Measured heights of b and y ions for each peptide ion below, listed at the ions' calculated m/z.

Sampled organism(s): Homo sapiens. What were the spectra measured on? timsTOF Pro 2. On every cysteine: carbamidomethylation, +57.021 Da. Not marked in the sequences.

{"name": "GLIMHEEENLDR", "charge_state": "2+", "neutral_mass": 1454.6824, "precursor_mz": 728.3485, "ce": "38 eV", "mz": [284.1969, 403.2299, 415.2374, 517.2729, 552.2963, 646.3155, 681.3389, 775.3581, 810.3815, 904.4006, 939.4241, 1041.4596, 1172.5001, 1285.5841], "height": [94, 61, 80, 66, 78, 35, 58, 36, 97, 81, 41, 100, 59, 47], "ion": ["b3", "y3", "b4", "y4", "b5", "y5", "b6", "y6", "b7", "y7", "b8", "y8", "y9", "y10"]}

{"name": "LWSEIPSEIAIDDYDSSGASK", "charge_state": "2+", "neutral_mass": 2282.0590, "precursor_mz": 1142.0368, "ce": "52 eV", "mz": [516.2453, 536.2675, 629.3293, 1055.5408, 1654.7443], "height": [83, 92, 82, 75, 100], "ion": ["b4", "y6", "b5", "b9", "y16"]}

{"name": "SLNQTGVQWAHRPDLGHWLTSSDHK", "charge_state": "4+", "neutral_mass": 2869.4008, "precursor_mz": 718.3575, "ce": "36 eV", "mz": [315.1663, 544.2725, 584.2807, 674.3104, 700.3624, 787.3945, 893.4426, 928.9612, 973.4738, 1022.0008], "height": [41, 38, 48, 38, 38, 39, 49, 100, 59, 38], "ion": ["b3", "b5", "y10(2+)", "y6", "b7", "y7", "y15(2+)", "y16(2+)", "y8", "y17(2+)"]}

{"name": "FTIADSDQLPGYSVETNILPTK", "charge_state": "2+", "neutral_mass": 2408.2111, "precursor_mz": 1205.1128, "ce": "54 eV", "mz": [248.1605, 345.2133, 458.2973, 571.3813, 635.3035, 786.4720, 878.3890, 915.5146, 991.4731, 1321.6998, 1395.6427, 1418.7526, 1531.8367], "height": [100, 52, 57, 76, 47, 61, 37, 61, 71, 43, 56, 32, 42], "ion": ["y2", "y3", "y4", "y5", "b6", "y7", "b8", "y8", "b9", "y12", "b13", "y13", "y14"]}

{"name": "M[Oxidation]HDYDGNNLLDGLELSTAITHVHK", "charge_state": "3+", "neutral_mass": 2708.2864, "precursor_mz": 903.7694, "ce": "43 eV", "mz": [482.1667, 553.8195, 621.3467, 681.2750, 849.2832, 906.5156, 963.3261, 993.5476, 1106.6317, 1155.5898, 1189.4943, 1235.6743, 1474.6267], "height": [74, 100, 72, 30, 67, 42, 63, 54, 94, 32, 24, 83, 38], "ion": ["b8(2+)", "y10(2+)", "y5", "b12(2+)", "b7", "y8", "b8", "y9", "y10", "y21(2+)", "b10", "y11", "b13"]}

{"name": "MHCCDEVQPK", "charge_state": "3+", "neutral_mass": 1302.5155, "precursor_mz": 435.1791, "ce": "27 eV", "mz": [269.1067, 372.2242, 429.1373, 471.2926, 600.3351, 715.3621, 833.2375, 1157.4172], "height": [84, 49, 50, 46, 100, 38, 48, 6], "ion": ["b2", "y3", "b3", "y4", "y5", "y6", "b6", "b9"]}

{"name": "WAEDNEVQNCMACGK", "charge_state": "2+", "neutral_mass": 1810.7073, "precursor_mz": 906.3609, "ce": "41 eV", "mz": [258.1237, 364.1649, 387.1663, 435.2020, 502.1932, 566.2425, 616.2361, 726.2732, 745.2787, 840.3161, 844.3472, 968.3747, 972.4058, 1067.4431, 1196.4857, 1310.5286, 1425.5555, 1554.5981, 1608.5875, 1625.6353], "height": [45, 100, 29, 39, 97, 49, 51, 57, 54, 52, 25, 66, 26, 40, 49, 29, 33, 38, 25, 30], "ion": ["b2", "y3", "b3", "y4", "b4", "y5", "b5", "y6", "b6", "y7", "b7", "y8", "b8", "y9", "y10", "y11", "y12", "y13", "b13", "y14"]}

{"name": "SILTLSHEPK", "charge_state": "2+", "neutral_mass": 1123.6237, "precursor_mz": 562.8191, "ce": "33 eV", "mz": [201.1234, 373.2082, 510.2671, 597.2991, 710.3832, 811.4308, 924.5149], "height": [100, 87, 58, 26, 57, 35, 25], "ion": ["b2", "y3", "y4", "y5", "y6", "y7", "y8"]}

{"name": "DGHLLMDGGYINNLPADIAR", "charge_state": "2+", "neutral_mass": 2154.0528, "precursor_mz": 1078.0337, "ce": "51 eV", "mz": [310.1146, 359.2401, 423.1987, 545.3042, 642.3569, 782.3502, 869.4839, 896.3931, 983.5269, 1096.6110, 1172.5405, 1316.6957, 1373.7172], "height": [48, 49, 45, 30, 100, 70, 46, 61, 68, 52, 51, 21, 45], "ion": ["b3", "y3", "b4", "y5", "y6", "b7", "y8", "b9", "y9", "y10", "b11", "y12", "y13"]}

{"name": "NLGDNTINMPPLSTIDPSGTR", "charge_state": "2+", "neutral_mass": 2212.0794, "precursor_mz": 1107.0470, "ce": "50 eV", "mz": [333.1881, 420.2201, 514.2256, 517.2729, 632.2998, 728.3574, 745.3839, 842.4003, 846.4316, 933.4636, 973.4407, 1070.4935, 1143.6005, 1240.6532, 1485.7366], "height": [73, 24, 72, 83, 53, 62, 85, 51, 34, 33, 55, 23, 39, 100, 14], "ion": ["y3", "y4", "b5", "y5", "y6", "b7", "y7", "b8", "y8", "y9", "b9", "b10", "y11", "y12", "y14"]}

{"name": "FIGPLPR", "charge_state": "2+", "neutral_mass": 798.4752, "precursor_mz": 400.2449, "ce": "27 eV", "mz": [272.1717, 385.2558, 482.3085, 539.3300, 652.4141], "height": [37, 47, 50, 100, 75], "ion": ["y2", "y3", "y4", "y5", "y6"]}